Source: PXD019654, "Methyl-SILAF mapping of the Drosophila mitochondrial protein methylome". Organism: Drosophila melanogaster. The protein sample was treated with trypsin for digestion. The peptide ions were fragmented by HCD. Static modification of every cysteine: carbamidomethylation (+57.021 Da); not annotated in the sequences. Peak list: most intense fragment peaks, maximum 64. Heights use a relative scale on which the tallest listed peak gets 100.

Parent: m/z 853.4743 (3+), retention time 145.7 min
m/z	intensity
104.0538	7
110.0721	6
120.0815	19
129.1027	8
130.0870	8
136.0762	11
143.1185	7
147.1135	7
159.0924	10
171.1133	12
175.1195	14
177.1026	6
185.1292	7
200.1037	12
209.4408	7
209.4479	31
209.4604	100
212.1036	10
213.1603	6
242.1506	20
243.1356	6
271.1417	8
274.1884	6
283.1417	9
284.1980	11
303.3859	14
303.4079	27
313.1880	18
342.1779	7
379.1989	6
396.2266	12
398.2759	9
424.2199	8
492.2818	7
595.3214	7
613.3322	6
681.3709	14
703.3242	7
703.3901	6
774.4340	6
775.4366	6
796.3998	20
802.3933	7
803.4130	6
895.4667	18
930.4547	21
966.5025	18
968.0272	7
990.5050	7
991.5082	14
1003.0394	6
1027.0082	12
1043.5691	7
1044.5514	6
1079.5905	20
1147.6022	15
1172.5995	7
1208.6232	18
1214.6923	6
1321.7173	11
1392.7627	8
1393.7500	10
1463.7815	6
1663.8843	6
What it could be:
- IGIAAQATGIAQAALELAVDYSQKR (99%)
Mods: none | Formula: C112H188N32O36 | Error: +5.7 ppm | Bond coverage: 13 of 24 | Precursor neutral mass: 2557.401 Da | Order not fixed by the main ion series: I1-G2, A4-Q6, A7-Q12, Y21-K24
Identified fragments:
immonium Y: 136.0762
a2: 143.1185
b2: 171.1133
y1: 175.1195
int. GIA: 242.1506
int. AAQ: 271.1417
b3: 284.1980
int. IAQ: 313.1880
int. AAQA: 342.1779
y5: 681.3709
y6: 796.3998
y7: 895.4667
y8: 966.5025
y19++: 1003.0394
y9: 1079.5905
y10: 1208.6232
y11: 1321.7173
y12: 1392.7627
y13: 1463.7815